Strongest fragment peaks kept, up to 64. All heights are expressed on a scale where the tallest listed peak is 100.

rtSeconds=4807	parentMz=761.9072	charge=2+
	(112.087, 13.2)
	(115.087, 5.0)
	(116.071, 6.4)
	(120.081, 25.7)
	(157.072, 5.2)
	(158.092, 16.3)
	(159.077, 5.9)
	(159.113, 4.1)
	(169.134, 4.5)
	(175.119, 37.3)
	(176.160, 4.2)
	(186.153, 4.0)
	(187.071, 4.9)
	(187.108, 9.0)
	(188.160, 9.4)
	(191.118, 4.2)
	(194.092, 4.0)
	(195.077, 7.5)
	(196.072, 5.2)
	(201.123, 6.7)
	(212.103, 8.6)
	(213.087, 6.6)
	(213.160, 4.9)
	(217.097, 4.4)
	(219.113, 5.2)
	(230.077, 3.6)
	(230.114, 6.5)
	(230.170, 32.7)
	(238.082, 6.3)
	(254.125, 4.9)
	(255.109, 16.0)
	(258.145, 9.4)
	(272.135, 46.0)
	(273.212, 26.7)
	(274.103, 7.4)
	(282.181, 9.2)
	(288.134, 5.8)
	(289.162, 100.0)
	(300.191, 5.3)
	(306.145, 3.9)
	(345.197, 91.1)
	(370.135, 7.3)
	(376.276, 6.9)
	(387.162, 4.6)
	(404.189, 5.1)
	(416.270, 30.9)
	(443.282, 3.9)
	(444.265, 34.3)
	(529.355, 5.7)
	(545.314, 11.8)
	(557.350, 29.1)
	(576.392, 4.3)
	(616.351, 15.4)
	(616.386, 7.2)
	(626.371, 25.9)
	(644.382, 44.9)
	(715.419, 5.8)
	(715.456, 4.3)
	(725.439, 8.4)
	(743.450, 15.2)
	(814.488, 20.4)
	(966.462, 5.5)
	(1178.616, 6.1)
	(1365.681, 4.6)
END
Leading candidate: (tmt)-DVLSVAFSADNR
Confidence: confident, 99%
Competing matches: none in contention
Mods: a TMT 6/10/11-plex tag on the N-terminus; Chemical formula: C63[13C]4H108N17[15N]O22; Calculated mass: 1521.7990 Da; Precursor mass error: +0.5 ppm; Explained intensity: 78%; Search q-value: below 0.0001; Taxon: Drosophila melanogaster; Residues whose order the peaks leave open: F7-A9
Peak annotations:
175.119: y1
289.162: y2
404.189: y3
966.462: y9
1178.616: y11
345.197: b1
444.265: b2
557.350: b3
644.382: b4
743.450: b5
814.488: b6
158.092: y1-NH3
272.135: y2-NH3
387.162: y3-NH3
626.371: b4-H2O
725.439: b5-H2O
416.270: a2
529.355: a3
616.386: a4
715.456: a5
159.077: int(SA)
159.113: int(SV-CO)
187.071: int(AD)
187.108: int(SV)
191.118: int(AF-CO)
201.123: int(LS)
213.160: int(VL)
219.113: int(AF)
230.077: int(DN)
258.145: int(SVA)
274.103: int(SAD)
282.181: int(VLS-H2O)
288.134: int(AFS-H2O)
300.191: int(VLS)
306.145: int(AFS)
112.087: immonium R-NH3
120.081: immonium F
230.170: intact tag

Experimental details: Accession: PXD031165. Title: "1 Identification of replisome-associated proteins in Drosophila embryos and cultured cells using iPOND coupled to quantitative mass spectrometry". The sample originates from Drosophila melanogaster. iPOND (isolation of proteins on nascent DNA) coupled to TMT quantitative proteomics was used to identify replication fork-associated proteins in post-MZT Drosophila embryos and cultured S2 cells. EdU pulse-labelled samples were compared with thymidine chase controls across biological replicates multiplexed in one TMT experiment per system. Conditions of this sample: material: whole embryos; time: 3-5 h after egg laying (post-MZT); extract: iPOND streptavidin pull-down of EdU-labelled nascent chromatin; multiplexed conditions: EdU pulse and thymidine chase replicates. Peptides were produced with trypsin as the protease. The technique used to fragment the peptides was HCD.